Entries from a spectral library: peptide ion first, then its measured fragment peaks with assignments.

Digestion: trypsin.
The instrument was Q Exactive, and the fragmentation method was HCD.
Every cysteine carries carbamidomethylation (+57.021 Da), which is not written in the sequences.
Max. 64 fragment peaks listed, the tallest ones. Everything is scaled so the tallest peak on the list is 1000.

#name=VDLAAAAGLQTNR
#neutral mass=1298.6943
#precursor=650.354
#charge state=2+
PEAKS
- pk 101.0709 133 imm(Q)
- pk 102.0551 140
- pk 110.0710 213
- pk 120.0808 790
- pk 129.0651 137
- pk 129.1023 708
- pk 130.0856 120
- pk 132.0800 139
- pk 136.0754 662
- pk 143.0807 145
- pk 143.1173 592
- pk 147.0585 107
- pk 147.1126 413
- pk 158.0912 109 y1-NH3
- pk 175.1183 544 y1
- pk 177.1020 645
- pk 183.1479 143
- pk 185.0917 129
- pk 185.1277 139
- pk 193.0963 164
- pk 197.1275 113
- pk 200.1021 149 int(AAG)
- pk 201.1225 168
- pk 211.1430 106
- pk 215.1013 194 b2
- pk 232.1405 114
- pk 242.1487 187 int(AGL)
- pk 257.1608 127
- pk 286.1393 139
- pk 300.1538 172 int(DLA)
- pk 306.1437 158
- pk 313.1863 147 int(AAGL)
- pk 328.1865 529 b3
- pk 333.1832 118
- pk 357.1753 177
- pk 371.1900 175 int(DLAA)
- pk 390.2092 156 y3
- pk 640.3356 382
- pk 688.3707 948 y6
- pk 689.3649 392
- pk 741.8737 119
- pk 759.4037 1000 y7
- pk 767.3952 126
- pk 830.4464 786 y8
- pk 852.4135 171
- pk 901.4885 926 y9
- pk 902.4774 394
- pk 967.4417 411
- pk 972.5101 451 y10
- pk 973.5262 167
- pk 987.4786 149
Chance of being right: 99%